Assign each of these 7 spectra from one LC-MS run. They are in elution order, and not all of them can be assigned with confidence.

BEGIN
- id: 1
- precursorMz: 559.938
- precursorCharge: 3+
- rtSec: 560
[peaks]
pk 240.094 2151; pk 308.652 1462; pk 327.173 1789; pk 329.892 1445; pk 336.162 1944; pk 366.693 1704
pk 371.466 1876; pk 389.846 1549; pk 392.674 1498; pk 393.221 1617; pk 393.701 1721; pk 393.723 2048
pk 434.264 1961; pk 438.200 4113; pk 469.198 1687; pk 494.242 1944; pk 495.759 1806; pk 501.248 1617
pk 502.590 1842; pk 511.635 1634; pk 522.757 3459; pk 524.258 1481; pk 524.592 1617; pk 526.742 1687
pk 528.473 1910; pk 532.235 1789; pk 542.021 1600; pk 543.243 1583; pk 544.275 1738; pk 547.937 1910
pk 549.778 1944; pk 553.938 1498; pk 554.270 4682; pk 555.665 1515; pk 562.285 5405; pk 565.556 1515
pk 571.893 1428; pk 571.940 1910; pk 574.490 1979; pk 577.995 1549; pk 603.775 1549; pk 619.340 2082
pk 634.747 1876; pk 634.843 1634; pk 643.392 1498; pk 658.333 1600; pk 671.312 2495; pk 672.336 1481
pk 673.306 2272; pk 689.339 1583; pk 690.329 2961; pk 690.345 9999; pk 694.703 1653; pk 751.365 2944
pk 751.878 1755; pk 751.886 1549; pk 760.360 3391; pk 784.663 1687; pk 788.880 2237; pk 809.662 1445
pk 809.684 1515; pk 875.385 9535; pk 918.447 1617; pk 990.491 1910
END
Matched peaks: 562.285 y6, 690.345 y7, 918.447 y9, 760.360 b7, 875.385 b8, 438.200 b8 2+, 658.333 b12 2+, 751.365 b14 2+, 544.275 y6-H2O, 672.336 y7-H2O, 673.306 y7-NH3, 393.701 y8-NH3 2+, 671.312 b6-H2O, 336.162 b6-H2O 2+, 553.938 prec-H2O 3+, 554.270 prec-NH3 3+
Possible peptides:
1) DTRNTTADLQKAGEGT (0.90)

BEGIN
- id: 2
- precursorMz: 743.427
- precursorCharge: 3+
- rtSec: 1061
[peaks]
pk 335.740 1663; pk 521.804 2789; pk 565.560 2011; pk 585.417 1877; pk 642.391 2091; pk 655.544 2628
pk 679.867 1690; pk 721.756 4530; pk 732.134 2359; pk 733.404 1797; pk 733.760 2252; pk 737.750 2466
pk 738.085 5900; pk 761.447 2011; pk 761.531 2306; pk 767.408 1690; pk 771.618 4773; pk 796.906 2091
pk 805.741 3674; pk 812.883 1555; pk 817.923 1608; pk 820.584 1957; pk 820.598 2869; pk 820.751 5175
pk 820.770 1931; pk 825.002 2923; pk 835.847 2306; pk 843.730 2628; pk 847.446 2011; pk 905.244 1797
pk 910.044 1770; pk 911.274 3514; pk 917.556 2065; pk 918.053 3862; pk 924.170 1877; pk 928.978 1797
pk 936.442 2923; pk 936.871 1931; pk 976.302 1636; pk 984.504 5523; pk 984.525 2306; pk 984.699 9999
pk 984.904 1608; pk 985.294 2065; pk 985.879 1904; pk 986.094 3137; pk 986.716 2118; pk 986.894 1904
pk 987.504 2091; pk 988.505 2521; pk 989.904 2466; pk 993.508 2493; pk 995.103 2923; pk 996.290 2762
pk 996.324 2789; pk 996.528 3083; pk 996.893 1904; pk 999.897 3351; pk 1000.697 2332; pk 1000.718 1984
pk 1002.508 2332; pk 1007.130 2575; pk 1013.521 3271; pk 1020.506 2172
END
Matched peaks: 335.740 y5 2+, 825.002 y14 2+, 917.556 y16 2+, 988.505 b9-NH3, 737.750 prec-NH3 3+, 738.085 prec-NH3 3+ isotope, 918.053 y16 2+ isotope
Possible peptides:
1) (+42.01)-SHQGKKSIPHITSDRLLIR (0.60)

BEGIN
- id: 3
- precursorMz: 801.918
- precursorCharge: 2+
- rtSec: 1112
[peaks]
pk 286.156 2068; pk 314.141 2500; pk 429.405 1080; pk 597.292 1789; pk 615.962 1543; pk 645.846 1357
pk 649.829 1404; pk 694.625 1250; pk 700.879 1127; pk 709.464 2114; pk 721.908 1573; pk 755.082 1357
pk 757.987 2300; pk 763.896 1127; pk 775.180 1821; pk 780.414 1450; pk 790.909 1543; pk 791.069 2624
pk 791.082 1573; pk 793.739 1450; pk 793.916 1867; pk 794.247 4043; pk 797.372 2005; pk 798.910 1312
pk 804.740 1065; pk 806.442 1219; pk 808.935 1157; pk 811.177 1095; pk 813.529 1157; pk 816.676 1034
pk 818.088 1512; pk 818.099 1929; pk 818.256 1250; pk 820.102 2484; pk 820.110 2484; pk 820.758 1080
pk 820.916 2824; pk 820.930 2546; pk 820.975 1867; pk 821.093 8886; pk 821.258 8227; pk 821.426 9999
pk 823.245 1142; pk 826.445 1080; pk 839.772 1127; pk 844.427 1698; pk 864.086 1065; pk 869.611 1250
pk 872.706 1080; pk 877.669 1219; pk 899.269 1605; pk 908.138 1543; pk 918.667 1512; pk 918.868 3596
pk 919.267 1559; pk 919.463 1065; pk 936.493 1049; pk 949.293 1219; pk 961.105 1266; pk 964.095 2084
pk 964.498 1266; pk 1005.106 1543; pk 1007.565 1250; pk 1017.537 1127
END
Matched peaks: 806.442 y8, 314.141 b4, 597.292 b7, 797.372 b9, 649.829 b14-NH3 2+
Possible peptides:
1) GGAQPSVEAPAPPRPTA (0.60)

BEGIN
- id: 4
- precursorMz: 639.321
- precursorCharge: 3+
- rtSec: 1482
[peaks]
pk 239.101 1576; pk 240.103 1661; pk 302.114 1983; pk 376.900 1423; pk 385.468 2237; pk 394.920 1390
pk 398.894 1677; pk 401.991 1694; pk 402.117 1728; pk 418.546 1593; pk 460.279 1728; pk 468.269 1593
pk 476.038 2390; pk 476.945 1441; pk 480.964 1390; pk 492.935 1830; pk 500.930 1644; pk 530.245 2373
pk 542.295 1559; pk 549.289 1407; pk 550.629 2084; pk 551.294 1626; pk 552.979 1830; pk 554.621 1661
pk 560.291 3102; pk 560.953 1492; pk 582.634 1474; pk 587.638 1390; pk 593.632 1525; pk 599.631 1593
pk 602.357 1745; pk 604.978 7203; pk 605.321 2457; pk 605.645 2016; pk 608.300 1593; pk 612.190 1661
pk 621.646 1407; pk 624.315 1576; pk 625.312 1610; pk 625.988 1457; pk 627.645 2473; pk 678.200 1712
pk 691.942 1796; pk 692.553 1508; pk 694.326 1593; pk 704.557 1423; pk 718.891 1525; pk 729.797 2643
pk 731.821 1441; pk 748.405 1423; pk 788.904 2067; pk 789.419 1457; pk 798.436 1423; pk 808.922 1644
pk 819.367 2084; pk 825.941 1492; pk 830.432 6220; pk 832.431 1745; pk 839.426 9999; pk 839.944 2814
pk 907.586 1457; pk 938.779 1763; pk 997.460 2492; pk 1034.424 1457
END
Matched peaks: 239.101 y2, 302.114 b2, 788.904 b13 2+, 839.426 b14 2+, 830.432 b14-H2O 2+
Possible peptides:
1) (+42.01)-MQKYEKLEKIGEGTYG (0.60)

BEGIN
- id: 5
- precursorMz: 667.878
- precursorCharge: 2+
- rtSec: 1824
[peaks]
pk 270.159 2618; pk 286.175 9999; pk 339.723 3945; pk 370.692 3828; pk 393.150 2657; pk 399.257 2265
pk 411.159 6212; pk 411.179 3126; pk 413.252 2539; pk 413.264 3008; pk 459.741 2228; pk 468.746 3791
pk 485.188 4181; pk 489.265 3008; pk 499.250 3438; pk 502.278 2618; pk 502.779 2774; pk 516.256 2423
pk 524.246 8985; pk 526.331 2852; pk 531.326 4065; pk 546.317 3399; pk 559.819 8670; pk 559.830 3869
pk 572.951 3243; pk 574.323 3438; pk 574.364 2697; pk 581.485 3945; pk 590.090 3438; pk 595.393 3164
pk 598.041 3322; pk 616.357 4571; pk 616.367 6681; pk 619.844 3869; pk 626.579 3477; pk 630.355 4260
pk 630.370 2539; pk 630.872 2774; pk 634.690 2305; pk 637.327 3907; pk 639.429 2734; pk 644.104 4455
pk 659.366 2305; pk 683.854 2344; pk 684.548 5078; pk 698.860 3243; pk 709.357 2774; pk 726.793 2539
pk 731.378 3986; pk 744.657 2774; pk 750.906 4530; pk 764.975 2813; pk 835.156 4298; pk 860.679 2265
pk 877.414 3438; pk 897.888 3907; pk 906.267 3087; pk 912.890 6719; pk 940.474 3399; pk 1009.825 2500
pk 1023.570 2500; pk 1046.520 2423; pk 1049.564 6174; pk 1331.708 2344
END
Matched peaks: 286.175 y3, 399.257 y4, 531.326 y10 2+, 411.159 b4, 524.246 b5, 637.327 b6, 468.746 b9 2+, 1049.564 b10, 630.355 b12 2+, 393.150 b4-H2O, 459.741 b9-H2O 2+, 659.366 prec-NH3 2+
Possible peptides:
1) (+42.01)-GSSHLLNKGLPLG (0.99)

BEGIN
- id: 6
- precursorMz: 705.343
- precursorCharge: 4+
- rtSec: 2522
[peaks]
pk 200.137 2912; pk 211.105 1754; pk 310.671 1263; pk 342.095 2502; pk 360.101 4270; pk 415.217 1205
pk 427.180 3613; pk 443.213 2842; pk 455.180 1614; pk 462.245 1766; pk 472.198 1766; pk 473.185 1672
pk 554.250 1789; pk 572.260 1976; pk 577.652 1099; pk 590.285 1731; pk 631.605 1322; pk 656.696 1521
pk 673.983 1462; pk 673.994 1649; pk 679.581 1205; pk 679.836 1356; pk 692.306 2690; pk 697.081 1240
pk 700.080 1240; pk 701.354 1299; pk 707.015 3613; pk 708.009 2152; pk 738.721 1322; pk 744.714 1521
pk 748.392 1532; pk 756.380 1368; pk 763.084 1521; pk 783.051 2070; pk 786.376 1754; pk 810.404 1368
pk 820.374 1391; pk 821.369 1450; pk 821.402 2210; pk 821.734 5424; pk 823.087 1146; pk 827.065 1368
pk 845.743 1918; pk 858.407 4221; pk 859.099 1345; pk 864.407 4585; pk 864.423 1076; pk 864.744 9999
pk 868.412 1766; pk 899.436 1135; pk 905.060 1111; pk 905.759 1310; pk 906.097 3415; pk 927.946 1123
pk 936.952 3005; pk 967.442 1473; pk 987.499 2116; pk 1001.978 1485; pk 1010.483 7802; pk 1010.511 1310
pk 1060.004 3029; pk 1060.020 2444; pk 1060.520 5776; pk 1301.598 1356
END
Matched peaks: 692.306 y6, 820.374 y7, 967.442 y8, 936.952 y16 2+, 1010.483 y17 2+, 673.994 y17 3+, 1060.020 y18 2+, 707.015 y18 3+, 744.714 y19 3+, 783.051 y20 3+, 821.402 y21 3+, 864.407 y22 3+, 472.198 b4, 927.946 y16-H2O 2+, 1001.978 y17-NH3 2+, 211.105 b2-NH3, 455.180 b4-NH3, 200.137 a2, 342.095 int. EDD-H2O, 360.101 int. EDD, 443.213 int. DDIV, 473.185 int. LEDD, 821.734 y21 3+ isotope, 864.744 y22 3+ isotope, 1060.520 y18 2+ isotope
Possible peptides:
1) NLEDDIVFNTFRMGKAFQKEDTAE (0.90)

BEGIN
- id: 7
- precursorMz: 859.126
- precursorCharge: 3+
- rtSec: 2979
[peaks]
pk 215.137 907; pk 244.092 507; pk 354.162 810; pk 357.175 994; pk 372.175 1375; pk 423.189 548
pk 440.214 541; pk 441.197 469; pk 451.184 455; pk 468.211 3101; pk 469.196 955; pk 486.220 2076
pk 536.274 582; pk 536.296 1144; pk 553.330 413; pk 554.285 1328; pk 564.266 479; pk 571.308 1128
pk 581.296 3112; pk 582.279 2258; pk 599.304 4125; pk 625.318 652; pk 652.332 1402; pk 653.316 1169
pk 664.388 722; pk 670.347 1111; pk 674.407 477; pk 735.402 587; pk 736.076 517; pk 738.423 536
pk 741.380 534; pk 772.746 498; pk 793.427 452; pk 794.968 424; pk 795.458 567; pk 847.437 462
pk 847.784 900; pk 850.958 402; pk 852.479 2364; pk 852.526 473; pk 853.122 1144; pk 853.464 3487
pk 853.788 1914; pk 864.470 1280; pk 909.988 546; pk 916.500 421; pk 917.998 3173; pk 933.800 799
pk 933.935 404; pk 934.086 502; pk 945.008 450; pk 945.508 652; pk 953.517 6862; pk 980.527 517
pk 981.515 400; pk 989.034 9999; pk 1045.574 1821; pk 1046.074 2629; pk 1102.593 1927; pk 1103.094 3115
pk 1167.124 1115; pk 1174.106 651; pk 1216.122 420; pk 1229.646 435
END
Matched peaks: 536.296 y4, 664.388 y5, 793.427 y6, 864.470 y7, 553.330 y9 2+, 738.423 y12 2+, 794.968 y13 2+, 852.479 y14 2+, 917.998 y15 2+, 953.517 y16 2+, 989.034 y17 2+, 1045.574 y18 2+, 1102.593 y19 2+, 735.402 y19 3+, 1167.124 y20 2+, 372.175 b3, 486.220 b4, 599.304 b5, 670.347 b6, 741.380 b7, 847.437 y7-NH3, 945.008 y16-NH3 2+, 980.527 y17-NH3 2+, 354.162 b3-H2O, 468.211 b4-H2O, 469.196 b4-NH3, 581.296 b5-H2O, 582.279 b5-NH3, 652.332 b6-H2O, 653.316 b6-NH3, 215.137 a2, 571.308 a5, 853.122 prec-H2O 3+, 244.092 int. EN, 357.175 int. LEN, 945.508 y16-NH3 2+ isotope, 1046.074 y18 2+ isotope, 1103.094 y19 2+ isotope
Possible peptides:
1) ELENLAAMDLELQKIAEKFSQR-(-0.98) (0.99)

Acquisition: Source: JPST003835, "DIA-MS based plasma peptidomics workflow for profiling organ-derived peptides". The analysed material came from Mus musculus. Conditions of this sample: material: hippocampus; extract: endogenous peptide extract. Digestion: none; peptides measured without protease treatment. MS used: timsTOF HT.